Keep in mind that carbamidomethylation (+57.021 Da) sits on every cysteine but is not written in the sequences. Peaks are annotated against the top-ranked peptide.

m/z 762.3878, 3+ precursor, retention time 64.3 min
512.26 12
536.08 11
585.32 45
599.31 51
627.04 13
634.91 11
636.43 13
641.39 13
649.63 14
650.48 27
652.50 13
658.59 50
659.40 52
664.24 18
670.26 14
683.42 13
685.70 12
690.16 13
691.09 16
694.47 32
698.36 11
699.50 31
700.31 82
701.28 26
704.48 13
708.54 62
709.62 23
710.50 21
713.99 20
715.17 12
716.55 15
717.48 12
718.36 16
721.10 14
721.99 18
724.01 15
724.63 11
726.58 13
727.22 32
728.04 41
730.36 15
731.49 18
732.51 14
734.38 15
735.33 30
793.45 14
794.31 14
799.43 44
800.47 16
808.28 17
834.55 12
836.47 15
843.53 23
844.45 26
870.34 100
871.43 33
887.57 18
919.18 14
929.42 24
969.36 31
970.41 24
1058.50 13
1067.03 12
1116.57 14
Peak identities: 512.26 is y5, 599.31 is y6 +S, 700.31 is y7 +T, 799.43 is y8 +V, 870.34 is y9 +A, 969.36 is y10 +V, 1116.57 is y11 +F, 585.32 is b11++, 658.59 is b12++ +F, 708.54 is b13++ +V, 887.57 is b17++, 701.28 is y7 M+1, 800.47 is y8 M+1, 871.43 is y9 M+1, 970.41 is y10 M+1
Sequence: AVATGK(+8)M(ox)DENQFVAVTSTNAAK(+8) - 90%
Precursor mass error: +3.3 ppm
Explained intensity: 41%
Bond coverage: 7 of 21
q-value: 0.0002
Order not shown by the fragments: A1-Q11, T18-K22

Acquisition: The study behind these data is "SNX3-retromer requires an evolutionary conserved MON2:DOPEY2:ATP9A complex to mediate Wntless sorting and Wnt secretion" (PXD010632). The sample under study is from Homo sapiens. Recorded for this sample: strain: RPE-1; material: cell lysate; extract: GFP nanotrap immunoprecipitation; silac channels: GFP (light), GFP-SNX3 (medium), GFP-SNX12 (heavy). Proteolysis was carried out with trypsin. Spectra from LTQ Orbitrap Velos, fragmentation method CID. The fragment scans are low resolution (about ±0.5 m/z).